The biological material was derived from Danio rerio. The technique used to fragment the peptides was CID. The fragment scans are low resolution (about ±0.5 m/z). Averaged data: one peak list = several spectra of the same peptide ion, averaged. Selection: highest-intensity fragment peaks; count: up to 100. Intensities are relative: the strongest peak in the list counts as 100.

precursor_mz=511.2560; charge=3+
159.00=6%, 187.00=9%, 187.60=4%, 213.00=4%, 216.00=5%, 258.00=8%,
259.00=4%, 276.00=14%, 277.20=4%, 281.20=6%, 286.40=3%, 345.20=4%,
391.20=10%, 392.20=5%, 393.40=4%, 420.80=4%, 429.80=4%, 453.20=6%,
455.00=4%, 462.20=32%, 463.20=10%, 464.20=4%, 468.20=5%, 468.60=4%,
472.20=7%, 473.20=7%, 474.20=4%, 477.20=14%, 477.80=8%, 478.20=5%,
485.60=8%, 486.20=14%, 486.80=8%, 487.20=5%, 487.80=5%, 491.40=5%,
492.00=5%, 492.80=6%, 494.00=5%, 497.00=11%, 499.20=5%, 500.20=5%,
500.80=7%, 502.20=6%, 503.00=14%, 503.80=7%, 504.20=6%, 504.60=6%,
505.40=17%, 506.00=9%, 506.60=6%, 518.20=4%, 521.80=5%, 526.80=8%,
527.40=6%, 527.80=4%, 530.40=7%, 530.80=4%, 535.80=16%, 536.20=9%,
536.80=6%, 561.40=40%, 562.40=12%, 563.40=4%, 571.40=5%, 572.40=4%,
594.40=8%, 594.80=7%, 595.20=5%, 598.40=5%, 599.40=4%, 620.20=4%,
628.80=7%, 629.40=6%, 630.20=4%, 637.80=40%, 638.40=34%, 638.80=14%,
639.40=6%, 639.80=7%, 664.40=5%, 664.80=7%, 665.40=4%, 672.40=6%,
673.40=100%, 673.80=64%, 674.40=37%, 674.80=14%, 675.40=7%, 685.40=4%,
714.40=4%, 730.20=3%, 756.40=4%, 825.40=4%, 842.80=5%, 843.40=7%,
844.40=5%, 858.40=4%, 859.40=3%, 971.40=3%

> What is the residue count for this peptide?
It contains 14 residues.

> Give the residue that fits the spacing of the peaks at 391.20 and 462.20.
Peak-to-peak difference 71.00; matches alanine (A), residue mass 71.04.

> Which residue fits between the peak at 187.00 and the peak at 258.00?
Between the peaks lies a gap of 71.00, matching alanine (A), for which the residue mass is 71.04.

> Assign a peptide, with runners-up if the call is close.
1) DAASKPC[Carbamidomethyl]QIVADTR: 0.99

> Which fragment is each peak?
* 673.40 = y12²⁺
* 637.80 = y11²⁺
* 561.40 = y5
* 462.20 = y4
* 505.40 = precursor-H2O³⁺
* 535.80 = b10²⁺
* 276.00 = y2
* 486.20 = b9²⁺
* 477.20 = b9-H2O²⁺
* 562.40 = y5 iso1
* 463.20 = y4 iso1
* 391.20 = y3
* 187.00 = b2
* 526.80 = b10-H2O²⁺
* 258.00 = b3
* 345.20 = b4
* 858.40 = b8
* 971.40 = b9

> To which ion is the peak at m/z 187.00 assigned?
m/z 187.00 is due to b2, that is, the first 2 residues (DA), charge 1+.

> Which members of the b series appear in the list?
b2, b3, b4, b8, b9 and b10.

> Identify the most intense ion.
Assignment for m/z 673.40: y12²⁺, i.e. the last 12 residues (ASKPCQIVADTR), charge 2+.

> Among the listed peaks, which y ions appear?
y2, y3, y4, y5, y11 and y12.